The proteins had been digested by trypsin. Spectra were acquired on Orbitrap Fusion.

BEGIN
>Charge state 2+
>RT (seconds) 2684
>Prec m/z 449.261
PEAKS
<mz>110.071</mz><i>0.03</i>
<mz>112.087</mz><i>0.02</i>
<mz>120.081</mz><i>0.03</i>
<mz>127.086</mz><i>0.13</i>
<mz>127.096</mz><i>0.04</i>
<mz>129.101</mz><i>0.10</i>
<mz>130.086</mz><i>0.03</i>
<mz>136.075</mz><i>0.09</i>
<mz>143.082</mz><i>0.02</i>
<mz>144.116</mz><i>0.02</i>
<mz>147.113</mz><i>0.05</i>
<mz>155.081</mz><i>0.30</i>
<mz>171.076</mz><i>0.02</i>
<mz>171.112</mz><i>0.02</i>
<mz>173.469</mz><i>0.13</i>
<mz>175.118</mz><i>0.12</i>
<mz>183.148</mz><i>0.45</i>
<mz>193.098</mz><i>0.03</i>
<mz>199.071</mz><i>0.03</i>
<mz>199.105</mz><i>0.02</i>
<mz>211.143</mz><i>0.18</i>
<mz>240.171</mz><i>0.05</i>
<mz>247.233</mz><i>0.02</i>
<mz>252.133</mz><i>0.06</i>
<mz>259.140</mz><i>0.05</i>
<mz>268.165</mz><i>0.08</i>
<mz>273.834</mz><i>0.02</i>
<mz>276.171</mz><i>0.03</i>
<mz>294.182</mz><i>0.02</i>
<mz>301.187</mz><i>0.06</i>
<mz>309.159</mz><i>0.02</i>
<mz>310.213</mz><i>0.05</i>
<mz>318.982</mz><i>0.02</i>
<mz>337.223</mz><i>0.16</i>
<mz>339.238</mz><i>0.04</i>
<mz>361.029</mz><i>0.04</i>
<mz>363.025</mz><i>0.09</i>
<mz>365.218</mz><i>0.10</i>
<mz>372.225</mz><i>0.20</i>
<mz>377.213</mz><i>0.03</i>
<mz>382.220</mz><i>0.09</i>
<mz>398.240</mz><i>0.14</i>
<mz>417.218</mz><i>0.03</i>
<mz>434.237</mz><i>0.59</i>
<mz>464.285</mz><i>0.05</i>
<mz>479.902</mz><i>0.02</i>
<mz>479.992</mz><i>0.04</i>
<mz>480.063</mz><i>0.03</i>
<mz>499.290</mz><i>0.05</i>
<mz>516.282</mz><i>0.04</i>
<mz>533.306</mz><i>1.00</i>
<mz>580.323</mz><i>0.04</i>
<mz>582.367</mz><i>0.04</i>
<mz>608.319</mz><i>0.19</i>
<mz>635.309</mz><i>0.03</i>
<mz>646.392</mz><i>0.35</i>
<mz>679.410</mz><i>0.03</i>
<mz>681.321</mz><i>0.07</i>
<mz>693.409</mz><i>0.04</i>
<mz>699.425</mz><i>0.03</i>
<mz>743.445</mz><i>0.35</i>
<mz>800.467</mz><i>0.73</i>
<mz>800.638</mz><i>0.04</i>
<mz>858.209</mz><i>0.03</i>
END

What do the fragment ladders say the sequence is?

Precursor: m/z 449.261; charge: 2+; neutral mass: 896.507 Da.

The y-ion series, read from the C-terminus, with a start of 19.018 (water plus a proton):
y1 175.118: +156.100 = R
y2 276.171: +101.053 = T
y3 377.213: +101.042 = T
y4 434.237: +57.024 = G
y5 533.306: +99.069 = V
y6 646.392: +113.086 = L/I
y7 743.445: +97.053 = P
y8 800.467: +57.022 = G
Going from the last y ion to the whole peptide (MH+): 97.05 = P

b ions in order from the N-terminus, measured from a proton (1.007):
b2 155.081: +154.074 = tentatively G + P, order unknown
b3 252.133: +97.052 = P
b4 365.218: +113.085 = L/I
b5 464.285: +99.067 = V

Result: PGPIVGTTR, 896.508 Da (calculated). The ladders do not distinguish L from I.

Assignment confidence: 99%
Interpreted peaks: immonium R-NH3 = 112.087 | a(2) = 127.086 | b(2) = 155.081 | y(1) = 175.118 | int PI-CO = 183.148 | int PI = 211.143 | b(3) = 252.133 | y(2)-NH3 = 259.140 | int GPI = 268.165 | y(2) = 276.171 | int PIV = 310.213 | a(4) = 337.223 | b(4) = 365.218 | y(7)^2+ = 372.225 | y(3) = 377.213 | y(4) = 434.237 | b(5) = 464.285 | y(5)-NH3 = 516.282 | y(5) = 533.306 | y(6) = 646.392 | y(7) = 743.445 | y(8) = 800.467